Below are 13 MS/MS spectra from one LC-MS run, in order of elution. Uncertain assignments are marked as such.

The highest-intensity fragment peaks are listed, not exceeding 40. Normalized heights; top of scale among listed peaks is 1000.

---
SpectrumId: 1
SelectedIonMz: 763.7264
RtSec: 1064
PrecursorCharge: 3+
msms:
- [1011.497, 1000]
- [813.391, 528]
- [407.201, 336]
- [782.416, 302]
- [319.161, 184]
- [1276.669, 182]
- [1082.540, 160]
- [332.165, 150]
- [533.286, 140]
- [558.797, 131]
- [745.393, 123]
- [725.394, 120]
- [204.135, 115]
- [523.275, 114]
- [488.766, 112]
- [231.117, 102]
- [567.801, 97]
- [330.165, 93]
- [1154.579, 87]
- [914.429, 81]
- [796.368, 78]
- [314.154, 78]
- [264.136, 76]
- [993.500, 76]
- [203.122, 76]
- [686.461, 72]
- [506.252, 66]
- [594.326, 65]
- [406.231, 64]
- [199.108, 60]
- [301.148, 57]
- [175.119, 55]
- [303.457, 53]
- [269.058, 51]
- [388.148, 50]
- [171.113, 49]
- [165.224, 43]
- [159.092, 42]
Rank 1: KPLGGGGSAGPPSAAAPTPGNQNQR via the M+2 peak
ID confidence: 0.90
Monoisotopic mass: 2286.1465 Da
Bond coverage: 9 of 24
Precursor neutral mass: 2288.157 Da (M+2 peak)
Explained peaks: 1011.50 [y9]; 813.39 [y7]; 407.20 [y7²⁺]; 782.42 [b10]; 1276.67 [b16]; 1082.54 [y10]; 558.80 [b14-H2O²⁺]; 725.39 [b9]; 523.28 [b13-H2O²⁺]; 488.77 [b12²⁺]; 567.80 [b14²⁺]; 330.17 [y5²⁺]; 796.37 [y7-NH3]; 993.50 [y9-H2O]; 506.25 [y9²⁺]; 199.11 [internal PT]; 175.12 [y1]; 171.11 [internal LG]

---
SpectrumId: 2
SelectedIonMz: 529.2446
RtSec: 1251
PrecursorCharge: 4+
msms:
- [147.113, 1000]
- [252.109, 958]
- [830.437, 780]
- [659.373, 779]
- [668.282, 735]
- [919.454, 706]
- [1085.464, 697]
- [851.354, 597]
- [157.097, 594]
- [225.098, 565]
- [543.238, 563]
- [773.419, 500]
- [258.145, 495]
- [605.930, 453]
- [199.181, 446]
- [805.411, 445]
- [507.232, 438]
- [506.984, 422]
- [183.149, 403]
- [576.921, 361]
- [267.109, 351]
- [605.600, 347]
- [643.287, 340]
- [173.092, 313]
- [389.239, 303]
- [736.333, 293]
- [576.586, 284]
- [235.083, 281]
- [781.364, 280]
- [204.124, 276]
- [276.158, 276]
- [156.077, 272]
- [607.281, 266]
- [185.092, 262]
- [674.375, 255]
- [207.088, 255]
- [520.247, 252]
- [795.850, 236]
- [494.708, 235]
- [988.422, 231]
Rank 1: SPISHETFQPHDEC(+57.02)NSVK via the M+2 peak
ID confidence: 0.99
Monoisotopic mass: 2110.9378 Da
Bond coverage: 11 of 17
Precursor neutral mass: 2112.949 Da (M+2 peak)
Explained peaks: 147.11 [y1]; 1085.46 [y9]; 851.35 [y7]; 157.10 [a2]; 543.24 [y9²⁺]; 605.93 [y15³⁺ iso1]; 507.23 [y17⁴⁺ iso1]; 506.98 [y17⁴⁺]; 576.92 [y14³⁺ iso1]; 605.60 [y15³⁺]; 643.29 [y16³⁺]; 736.33 [y6]; 576.59 [y14³⁺]; 607.28 [y5]; 185.09 [b2]; 795.85 [y13²⁺]; 494.71 [y8²⁺]; 988.42 [y8]

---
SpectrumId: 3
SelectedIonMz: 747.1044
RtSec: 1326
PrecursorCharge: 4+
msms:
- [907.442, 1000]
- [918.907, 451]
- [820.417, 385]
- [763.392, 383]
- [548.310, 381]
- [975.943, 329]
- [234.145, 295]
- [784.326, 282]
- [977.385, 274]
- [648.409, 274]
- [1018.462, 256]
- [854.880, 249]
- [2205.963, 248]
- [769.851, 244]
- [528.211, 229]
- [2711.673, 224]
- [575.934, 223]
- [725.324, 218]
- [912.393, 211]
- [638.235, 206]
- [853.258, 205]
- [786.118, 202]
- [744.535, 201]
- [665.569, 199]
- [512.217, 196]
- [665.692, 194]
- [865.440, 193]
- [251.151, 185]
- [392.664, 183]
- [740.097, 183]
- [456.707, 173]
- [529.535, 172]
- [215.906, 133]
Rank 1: MQMHQQQQFQQHQQLQSGGSASNLSK via the M+1 peak
ID confidence: 0.90
Monoisotopic mass: 2983.3777 Da
Bond coverage: 10 of 25
Precursor neutral mass: 2984.388 Da (M+1 peak)
Explained peaks: 907.44 [y10]; 918.91 [b14²⁺]; 820.42 [y9]; 763.39 [y8]; 548.31 [y5]; 234.15 [y2]; 784.33 [b6]; 1018.46 [y11-NH3]; 854.88 [b13²⁺]; 528.21 [b4]; 912.39 [b7]; 512.22 [b8-NH3²⁺]; 392.66 [b6²⁺]

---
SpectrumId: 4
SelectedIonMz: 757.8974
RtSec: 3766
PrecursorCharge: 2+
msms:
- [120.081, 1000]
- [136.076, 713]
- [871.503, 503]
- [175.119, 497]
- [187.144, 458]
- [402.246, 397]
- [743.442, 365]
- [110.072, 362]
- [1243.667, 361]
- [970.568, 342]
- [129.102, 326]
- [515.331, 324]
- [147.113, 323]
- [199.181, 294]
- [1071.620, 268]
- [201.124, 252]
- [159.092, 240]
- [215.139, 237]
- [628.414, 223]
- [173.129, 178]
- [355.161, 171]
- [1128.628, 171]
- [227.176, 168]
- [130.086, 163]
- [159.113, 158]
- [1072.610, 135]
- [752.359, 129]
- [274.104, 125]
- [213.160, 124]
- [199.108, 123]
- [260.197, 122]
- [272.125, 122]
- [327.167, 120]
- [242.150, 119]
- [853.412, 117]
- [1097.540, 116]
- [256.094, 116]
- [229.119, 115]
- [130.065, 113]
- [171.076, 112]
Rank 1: GDVN(+0.98)GTVQDILGGIR
ID confidence: 0.90
Monoisotopic mass: 1513.7736 Da
Mass error: +4.4 ppm
Bond coverage: 9 of 14
Precursor neutral mass: 1513.780 Da
Explained peaks: 871.50 [y8]; 175.12 [y1]; 402.25 [y4]; 743.44 [y7]; 1243.67 [y12]; 970.57 [y9]; 515.33 [y5]; 1071.62 [y10]; 628.41 [y6]; 274.10 [internal N(+0.98)GT]; 272.13 [b3]; 256.09 [internal N(+0.98)GT-H2O]

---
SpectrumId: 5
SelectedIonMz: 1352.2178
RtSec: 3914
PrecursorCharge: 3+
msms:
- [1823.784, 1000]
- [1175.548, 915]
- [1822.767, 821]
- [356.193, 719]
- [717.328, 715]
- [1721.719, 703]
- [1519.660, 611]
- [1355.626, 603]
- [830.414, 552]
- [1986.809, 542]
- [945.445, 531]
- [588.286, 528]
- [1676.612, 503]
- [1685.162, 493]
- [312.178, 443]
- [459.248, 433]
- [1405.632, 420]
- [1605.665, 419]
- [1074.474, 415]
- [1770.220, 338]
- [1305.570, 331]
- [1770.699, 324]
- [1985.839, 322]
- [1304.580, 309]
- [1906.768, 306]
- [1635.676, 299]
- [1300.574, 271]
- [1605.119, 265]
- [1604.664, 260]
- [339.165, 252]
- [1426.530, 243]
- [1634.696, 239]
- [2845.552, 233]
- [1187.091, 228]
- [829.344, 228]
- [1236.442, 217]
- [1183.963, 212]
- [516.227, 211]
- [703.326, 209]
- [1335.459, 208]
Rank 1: NQLC(+57.02)GLC(+57.02)GN(+0.98)NDDESTNEFYTSDNTETEDIEEFHR
ID confidence: 0.30
Lower-ranked matches: NQLC(+57.02)GLC(+57.02)GNNDDESTN(+0.98)EFYTSDNTETEDIEEFHR (confidence 0.30); NQLC(+57.02)GLC(+57.02)GNN(+0.98)DDESTNEFYTSDNTETEDIEEFHR (confidence 0.25)
Too few site-determining ions to place the modification firmly.
Precursor neutral mass: 4053.632 Da
Explained peaks under the best match: 1823.78 [y15 iso1]; 1175.55 [y9]; 1822.77 [y15]; 356.19 [b3]; 717.33 [y5]; 1721.72 [y14]; 1519.66 [y12]; 830.41 [y6]; 945.45 [y7]; 588.29 [y4]; 1676.61 [y28-NH3²⁺]; 1685.16 [y28²⁺]; 312.18 [y2]; 459.25 [y3]; 1405.63 [y11]; 1074.47 [y8]; 1770.22 [y30²⁺]; 1985.84 [y16]; 1304.58 [y10]; 1906.77 [y32²⁺]; 1605.12 [y27²⁺]; 339.17 [b3-NH3]; 1634.70 [y13]; 829.34 [b7-NH3]; 516.23 [b4]; 703.33 [y11²⁺]

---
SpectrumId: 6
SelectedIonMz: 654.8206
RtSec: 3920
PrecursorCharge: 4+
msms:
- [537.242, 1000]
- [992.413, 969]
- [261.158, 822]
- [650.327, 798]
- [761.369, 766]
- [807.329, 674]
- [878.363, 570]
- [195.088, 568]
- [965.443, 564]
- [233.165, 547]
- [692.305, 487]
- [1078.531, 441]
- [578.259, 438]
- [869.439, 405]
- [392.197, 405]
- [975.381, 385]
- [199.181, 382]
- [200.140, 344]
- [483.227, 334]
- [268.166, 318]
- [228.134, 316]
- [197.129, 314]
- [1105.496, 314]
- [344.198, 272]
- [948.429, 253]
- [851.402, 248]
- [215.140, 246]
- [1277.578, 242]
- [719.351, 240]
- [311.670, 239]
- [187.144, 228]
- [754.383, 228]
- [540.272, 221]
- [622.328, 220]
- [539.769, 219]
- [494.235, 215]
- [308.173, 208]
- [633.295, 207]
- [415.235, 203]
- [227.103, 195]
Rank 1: GHLDNISNNLFLTAINADNGEMNK via the M+1 peak
ID confidence: 0.99
Monoisotopic mass: 2614.2446 Da
Bond coverage: 16 of 23
Precursor neutral mass: 2615.253 Da (M+1 peak)
Explained peaks: 537.24 [b5]; 992.41 [y9]; 261.16 [y2]; 650.33 [b6]; 807.33 [y7]; 878.36 [y8]; 195.09 [b2]; 965.44 [b9]; 692.31 [y6]; 1078.53 [b10]; 578.26 [y5]; 392.20 [y3]; 975.38 [y9-NH3]; 200.14 [internal NI-CO]; 483.23 [b9²⁺]; 228.13 [internal NI]; 197.13 [internal LT-H2O]; 1105.50 [y10]; 948.43 [b9-NH3]; 851.40 [b8]; 215.14 [internal LT]; 1277.58 [y12]; 719.35 [b7-H2O]; 187.14 [internal LT-CO]; 540.27 [b10²⁺ iso1]; 622.33 [a6]; 539.77 [b10²⁺]; 308.17 [b3]; 633.30 [b6-NH3]

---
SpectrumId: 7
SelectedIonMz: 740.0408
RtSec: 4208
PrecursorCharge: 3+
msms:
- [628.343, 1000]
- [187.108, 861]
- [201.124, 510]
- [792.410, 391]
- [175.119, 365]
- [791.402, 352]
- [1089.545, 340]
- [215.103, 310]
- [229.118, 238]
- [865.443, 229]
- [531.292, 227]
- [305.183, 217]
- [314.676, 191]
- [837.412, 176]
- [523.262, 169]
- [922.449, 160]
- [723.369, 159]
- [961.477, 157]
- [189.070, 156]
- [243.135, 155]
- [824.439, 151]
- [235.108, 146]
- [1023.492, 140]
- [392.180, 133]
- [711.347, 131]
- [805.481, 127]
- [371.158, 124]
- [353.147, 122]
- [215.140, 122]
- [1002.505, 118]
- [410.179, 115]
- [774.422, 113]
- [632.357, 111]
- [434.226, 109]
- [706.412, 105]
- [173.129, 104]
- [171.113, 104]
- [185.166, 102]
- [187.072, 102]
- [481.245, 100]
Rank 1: MGLELEVENIGAHLNAYTSR via the M+1 peak
ID confidence: 0.90
Monoisotopic mass: 2216.0896 Da
Bond coverage: 8 of 19
Precursor neutral mass: 2217.101 Da (M+1 peak)
Explained peaks: 175.12 [y1]; 1089.55 [y10]; 837.41 [y15²⁺]; 723.37 [y13²⁺]; 961.48 [y8]; 189.07 [b2]; 824.44 [y7]; 711.35 [y6]; 481.25 [y8²⁺]

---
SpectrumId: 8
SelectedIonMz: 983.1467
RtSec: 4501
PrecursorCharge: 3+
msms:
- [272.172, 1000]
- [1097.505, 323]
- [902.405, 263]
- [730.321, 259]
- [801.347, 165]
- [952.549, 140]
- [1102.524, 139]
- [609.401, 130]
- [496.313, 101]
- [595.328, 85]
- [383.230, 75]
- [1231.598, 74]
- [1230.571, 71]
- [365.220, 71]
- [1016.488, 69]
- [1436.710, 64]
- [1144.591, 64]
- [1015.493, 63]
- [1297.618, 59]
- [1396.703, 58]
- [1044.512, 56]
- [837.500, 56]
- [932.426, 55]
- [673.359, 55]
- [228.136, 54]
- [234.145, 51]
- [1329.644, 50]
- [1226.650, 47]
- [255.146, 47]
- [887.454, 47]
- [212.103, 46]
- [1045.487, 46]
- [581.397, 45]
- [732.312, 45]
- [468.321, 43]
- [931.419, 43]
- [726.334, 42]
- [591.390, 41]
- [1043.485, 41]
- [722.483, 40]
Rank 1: LPATIILDDPTGC(+57.02)SYVQSLTAPMDDPR via the M+1 peak
ID confidence: 0.99
Monoisotopic mass: 2945.4151 Da
Bond coverage: 14 of 26
Precursor neutral mass: 2946.418 Da (M+1 peak)
Explained peaks: 272.17 [y2]; 902.41 [y8]; 730.32 [y6]; 801.35 [y7]; 952.55 [b9]; 1102.52 [y10]; 609.40 [b6]; 496.31 [b5]; 383.23 [b4]; 1230.57 [y11]; 365.22 [b4-H2O]; 1016.49 [y9 iso1]; 1436.71 [b14-H2O]; 1015.49 [y9]; 837.50 [b8]; 228.14 [internal VQ]; 1329.64 [y12]; 255.15 [y2-NH3]; 468.32 [a5]; 591.39 [b6-H2O]; 722.48 [b7]

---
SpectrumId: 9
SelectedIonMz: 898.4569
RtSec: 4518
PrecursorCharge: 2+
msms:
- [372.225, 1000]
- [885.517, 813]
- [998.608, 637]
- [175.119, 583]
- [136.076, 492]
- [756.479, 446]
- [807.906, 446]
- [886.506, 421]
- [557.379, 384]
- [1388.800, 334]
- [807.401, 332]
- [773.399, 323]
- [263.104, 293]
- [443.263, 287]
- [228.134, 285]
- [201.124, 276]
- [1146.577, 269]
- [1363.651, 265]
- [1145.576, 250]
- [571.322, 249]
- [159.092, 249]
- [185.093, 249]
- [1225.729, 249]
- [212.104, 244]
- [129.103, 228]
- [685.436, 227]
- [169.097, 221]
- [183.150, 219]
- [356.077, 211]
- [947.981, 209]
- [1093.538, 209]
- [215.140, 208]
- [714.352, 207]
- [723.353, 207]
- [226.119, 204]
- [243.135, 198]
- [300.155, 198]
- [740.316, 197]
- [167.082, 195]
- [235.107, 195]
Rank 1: FDLSSVQMIMAGAAPAGK via the M+2 peak
ID confidence: 0.90
Monoisotopic mass: 1792.8852 Da
Bond coverage: 6 of 17
Precursor neutral mass: 1794.899 Da (M+2 peak)
Explained peaks: 372.23 [y4]; 773.40 [y9]; 263.10 [b2]; 443.26 [y5]; 1146.58 [y12 iso1]; 1145.58 [y12]; 571.32 [y7]; 129.10 [y1-H2O]; 226.12 [internal PAG]; 235.11 [a2]

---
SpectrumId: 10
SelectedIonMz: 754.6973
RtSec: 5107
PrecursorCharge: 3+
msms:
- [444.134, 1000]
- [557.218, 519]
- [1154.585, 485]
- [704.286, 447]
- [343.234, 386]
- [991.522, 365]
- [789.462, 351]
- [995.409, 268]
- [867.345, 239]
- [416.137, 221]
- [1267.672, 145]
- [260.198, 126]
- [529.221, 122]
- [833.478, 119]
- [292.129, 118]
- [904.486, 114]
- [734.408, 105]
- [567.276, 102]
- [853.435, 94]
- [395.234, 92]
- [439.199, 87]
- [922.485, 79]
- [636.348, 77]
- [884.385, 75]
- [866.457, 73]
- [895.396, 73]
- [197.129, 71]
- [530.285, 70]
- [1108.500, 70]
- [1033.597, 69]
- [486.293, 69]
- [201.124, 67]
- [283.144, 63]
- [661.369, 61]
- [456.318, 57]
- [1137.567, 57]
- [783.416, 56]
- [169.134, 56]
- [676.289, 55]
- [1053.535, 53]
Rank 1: C(+39.99)YHIFYQIYSDFRPELK
ID confidence: 0.70
Precursor neutral mass: 2261.070 Da
Explained peaks: 444.13 [b3]; 557.22 [b4]; 1154.59 [y9]; 704.29 [b5]; 991.52 [y8]; 789.46 [y6]; 995.41 [b7]; 867.35 [b6]; 416.14 [a3]; 1267.67 [y10]; 260.20 [y2]; 529.22 [a4]; 292.13 [internal YQ]; 904.49 [y7]; 853.44 [y13²⁺]; 395.23 [y6²⁺]; 439.20 [internal FYQ]; 1108.50 [b8]; 486.29 [y4]; 1137.57 [y9-NH3]; 676.29 [a5]

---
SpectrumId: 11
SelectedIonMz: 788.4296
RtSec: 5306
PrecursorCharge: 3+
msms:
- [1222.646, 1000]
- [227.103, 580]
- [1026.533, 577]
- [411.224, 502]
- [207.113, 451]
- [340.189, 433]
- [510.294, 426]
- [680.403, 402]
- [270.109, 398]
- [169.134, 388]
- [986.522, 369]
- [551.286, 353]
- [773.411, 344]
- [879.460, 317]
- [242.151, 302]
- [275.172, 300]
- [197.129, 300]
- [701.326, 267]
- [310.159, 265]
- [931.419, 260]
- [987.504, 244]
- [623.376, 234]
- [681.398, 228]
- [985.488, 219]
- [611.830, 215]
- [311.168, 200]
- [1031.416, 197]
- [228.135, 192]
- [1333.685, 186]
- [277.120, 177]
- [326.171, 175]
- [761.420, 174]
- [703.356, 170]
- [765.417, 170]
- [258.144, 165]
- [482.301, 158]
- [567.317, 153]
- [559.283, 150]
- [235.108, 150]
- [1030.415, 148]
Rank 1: AYPEIAVLGVQPVFNTLFEQK
ID confidence: 0.90
Monoisotopic mass: 2362.2573 Da
Mass error: +4.1 ppm
Bond coverage: 7 of 20
Precursor neutral mass: 2362.267 Da
Peptide ends: one end was not made by the enzyme
Explained peaks: 1222.65 [y10]; 1026.53 [y8]; 411.22 [internal PEIA]; 207.11 [a2]; 340.19 [internal PEI]; 510.29 [internal PEIAV]; 551.29 [y4]; 879.46 [y7]; 275.17 [y2]; 623.38 [internal PEIAVL]; 611.83 [y10²⁺]; 1333.69 [y11-NH3]; 765.42 [y6]; 258.14 [y2-NH3]; 235.11 [b2]

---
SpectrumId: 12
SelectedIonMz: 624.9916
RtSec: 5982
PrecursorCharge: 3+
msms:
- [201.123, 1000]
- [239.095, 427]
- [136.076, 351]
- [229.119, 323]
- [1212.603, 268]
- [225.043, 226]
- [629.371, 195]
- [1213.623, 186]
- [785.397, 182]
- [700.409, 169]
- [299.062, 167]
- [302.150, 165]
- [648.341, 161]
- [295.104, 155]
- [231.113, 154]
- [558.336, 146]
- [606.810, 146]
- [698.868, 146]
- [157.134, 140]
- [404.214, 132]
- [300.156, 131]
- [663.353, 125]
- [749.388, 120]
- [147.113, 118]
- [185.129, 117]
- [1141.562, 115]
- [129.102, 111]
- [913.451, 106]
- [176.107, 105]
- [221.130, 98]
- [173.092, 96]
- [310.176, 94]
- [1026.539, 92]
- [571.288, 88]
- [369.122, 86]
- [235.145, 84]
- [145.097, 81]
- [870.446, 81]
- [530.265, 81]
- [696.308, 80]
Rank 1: DLFTAIADLQHMLGAEK
ID confidence: 0.99
Monoisotopic mass: 1871.9451 Da
Mass error: +4.2 ppm
Bond coverage: 12 of 16
Precursor neutral mass: 1871.953 Da
Peptide ends: one end was not made by the enzyme
Explained peaks: 201.12 [a2]; 229.12 [b2]; 1212.60 [y11]; 785.40 [y7]; 648.34 [y6]; 606.81 [y11²⁺]; 698.87 [y13²⁺]; 157.13 [internal AI-CO]; 404.21 [y4]; 300.16 [internal IAD]; 663.35 [y12²⁺]; 749.39 [y14²⁺]; 147.11 [y1]; 185.13 [internal AI]; 1141.56 [y10]; 129.10 [y1-H2O]; 913.45 [y8]; 173.09 [internal TA]; 1026.54 [y9]; 571.29 [y10²⁺]; 145.10 [internal TA-CO]; 530.27 [b5-H2O]

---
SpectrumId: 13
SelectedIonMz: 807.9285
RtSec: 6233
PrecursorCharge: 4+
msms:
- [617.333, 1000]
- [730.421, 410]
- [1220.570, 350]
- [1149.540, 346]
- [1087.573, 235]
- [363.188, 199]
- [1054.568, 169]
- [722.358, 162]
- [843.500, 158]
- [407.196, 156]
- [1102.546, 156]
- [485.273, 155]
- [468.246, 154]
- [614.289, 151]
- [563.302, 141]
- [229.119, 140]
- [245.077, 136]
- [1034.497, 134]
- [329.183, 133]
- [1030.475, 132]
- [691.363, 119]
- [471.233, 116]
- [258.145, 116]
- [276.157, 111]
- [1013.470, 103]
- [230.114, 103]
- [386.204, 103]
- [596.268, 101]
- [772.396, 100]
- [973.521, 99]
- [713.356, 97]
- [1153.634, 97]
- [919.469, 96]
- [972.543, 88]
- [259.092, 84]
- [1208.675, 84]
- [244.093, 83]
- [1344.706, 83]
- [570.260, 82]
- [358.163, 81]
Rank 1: TLGNVATGNDSLTQAVIDLGSLDEILPLMEK via the M+1 peak
ID confidence: 0.90
Monoisotopic mass: 3226.6643 Da
Bond coverage: 11 of 30
Precursor neutral mass: 3227.685 Da (M+1 peak)
Explained peaks: 617.33 [y5]; 730.42 [y6]; 1087.57 [y9]; 843.50 [y7]; 407.20 [y3]; 485.27 [b5]; 468.25 [b5-NH3]; 229.12 [internal ID]; 245.08 [internal DE]; 329.18 [internal VATG]; 1030.48 [b11]; 258.15 [y2-H2O]; 276.16 [y2]; 230.11 [internal TQ]; 386.20 [b4]; 972.54 [y8]; 1344.71 [y12]; 358.16 [internal LDE]

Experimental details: The peptides come from proteins digested with trypsin. Precursor fragmentation: HCD.